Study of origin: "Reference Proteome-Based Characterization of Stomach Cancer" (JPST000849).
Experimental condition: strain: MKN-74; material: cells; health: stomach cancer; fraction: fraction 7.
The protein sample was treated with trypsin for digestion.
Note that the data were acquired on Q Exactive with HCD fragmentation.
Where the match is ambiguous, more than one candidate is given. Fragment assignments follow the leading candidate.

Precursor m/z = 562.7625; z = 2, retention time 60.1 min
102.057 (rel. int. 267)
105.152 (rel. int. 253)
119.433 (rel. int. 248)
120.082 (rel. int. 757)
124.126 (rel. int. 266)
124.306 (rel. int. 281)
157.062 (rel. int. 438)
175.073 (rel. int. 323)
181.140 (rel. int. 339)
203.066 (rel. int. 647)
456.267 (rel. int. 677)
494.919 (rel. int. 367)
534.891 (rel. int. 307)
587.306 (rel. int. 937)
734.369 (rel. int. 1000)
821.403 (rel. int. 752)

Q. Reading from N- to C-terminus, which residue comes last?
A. Residue: arginine (R).

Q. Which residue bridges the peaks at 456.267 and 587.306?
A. Delta = 131.039; match: methionine (M) (residue mass 131.040).

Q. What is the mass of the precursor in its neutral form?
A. In daltons, 1123.510, from (m/z − 1.00728) × 2.

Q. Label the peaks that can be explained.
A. y1 181.140 | y3 456.267 | y4 587.306 | y5 734.369 | y6 821.403 | b2 203.066 | a2 175.073 | imm(F) 120.082

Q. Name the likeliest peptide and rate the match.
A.
1. SDTSFMFQR(+6.02)	0.99

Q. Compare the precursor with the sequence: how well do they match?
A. theoretical_mz=562.7605; error=+3.6 ppm.

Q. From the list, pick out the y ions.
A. y1, y3, y4, y5 and y6.